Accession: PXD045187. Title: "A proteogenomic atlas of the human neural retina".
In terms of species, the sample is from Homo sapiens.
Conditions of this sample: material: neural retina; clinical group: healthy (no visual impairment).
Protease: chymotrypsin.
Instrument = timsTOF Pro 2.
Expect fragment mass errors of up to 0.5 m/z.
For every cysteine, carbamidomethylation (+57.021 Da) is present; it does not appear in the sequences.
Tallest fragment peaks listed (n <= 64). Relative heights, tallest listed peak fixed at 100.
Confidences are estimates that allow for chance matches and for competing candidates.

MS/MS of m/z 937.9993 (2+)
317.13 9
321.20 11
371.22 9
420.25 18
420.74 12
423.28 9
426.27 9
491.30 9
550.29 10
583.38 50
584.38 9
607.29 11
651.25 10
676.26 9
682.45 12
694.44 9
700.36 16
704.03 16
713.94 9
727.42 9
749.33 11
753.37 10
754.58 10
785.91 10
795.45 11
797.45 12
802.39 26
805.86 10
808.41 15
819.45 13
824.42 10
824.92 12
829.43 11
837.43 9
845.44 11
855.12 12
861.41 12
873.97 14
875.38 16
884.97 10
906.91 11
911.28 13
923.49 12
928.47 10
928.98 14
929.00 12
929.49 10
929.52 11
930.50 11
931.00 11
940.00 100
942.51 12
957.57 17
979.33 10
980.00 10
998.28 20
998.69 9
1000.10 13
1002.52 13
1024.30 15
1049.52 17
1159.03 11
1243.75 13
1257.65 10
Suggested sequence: KVNQIGSVTESIQACKL
Match confidence: low
Also possible: KVNQIGSVTESLQACKL (low)
The I/L forms fit the peaks equally well.
Peak annotations under the best match:
m/z 420.25: y3
m/z 491.30: y4
m/z 819.45: y7
m/z 1049.52: y9
m/z 824.42: y15++
m/z 873.97: y16++
m/z 583.38: b5
m/z 727.42: b7
m/z 802.39: y7-NH3
m/z 930.50: y8-H2O
m/z 808.41: b8-H2O or b15++
m/z 928.98: p-H2O++
m/z 584.38: b5 13C